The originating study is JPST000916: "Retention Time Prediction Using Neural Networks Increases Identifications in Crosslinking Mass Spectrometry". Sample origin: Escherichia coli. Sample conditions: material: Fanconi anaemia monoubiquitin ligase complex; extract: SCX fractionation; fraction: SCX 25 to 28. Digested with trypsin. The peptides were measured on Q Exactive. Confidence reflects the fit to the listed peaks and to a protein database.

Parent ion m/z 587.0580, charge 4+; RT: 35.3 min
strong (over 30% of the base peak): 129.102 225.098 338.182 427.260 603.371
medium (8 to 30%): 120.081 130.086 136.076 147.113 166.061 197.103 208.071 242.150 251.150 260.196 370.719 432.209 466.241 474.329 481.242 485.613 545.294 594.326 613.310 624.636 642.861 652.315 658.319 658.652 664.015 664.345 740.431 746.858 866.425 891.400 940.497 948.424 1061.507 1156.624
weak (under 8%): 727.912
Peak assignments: 147.113 -> y1 +K, 260.196 -> y2 +I, 474.329 -> y4 +TI, 603.371 -> y5 +E, 740.431 -> y6 +H, 370.719 -> y6(2+), 427.260 -> y7(2+) +I, 1156.624 -> y10 +TSD, 642.861 -> y11(2+) +K, 727.912 -> y13(2+) +GI, 485.613 -> y13(3+), 940.497 -> y16(2+) +FYD, 225.098 -> b2 +SH, 338.182 -> b3 +I, 466.241 -> b4 +Q, 613.310 -> b5 +F, 891.400 -> b7 +YD, 948.424 -> b8 +G, 1061.507 -> b9 +I, 746.858 -> b13(2+), 624.636 -> b16(3+) +IHE, 658.319 -> b17(3+) +T, 129.102 -> y1-H2O, 130.086 -> y1-NH3, 197.103 -> a2, 242.150 -> internal IQ, 251.150 -> internal HI, 432.209 -> internal KTSD, 481.242 -> internal IHET, 120.081 -> imm(F), 136.076 -> imm(Y), 658.652 -> b17(3+) iso1
Best candidate: SHIQFYDGIKTSDIHETIIK
How sure: confident, 99%
Elemental formula: C106H165N27O33 | Monoisotopic mass: 2344.2063 Da | Cleavages seen: 15 of 19 | Species: Escherichia coli | Precursor neutral mass: 2344.203 Da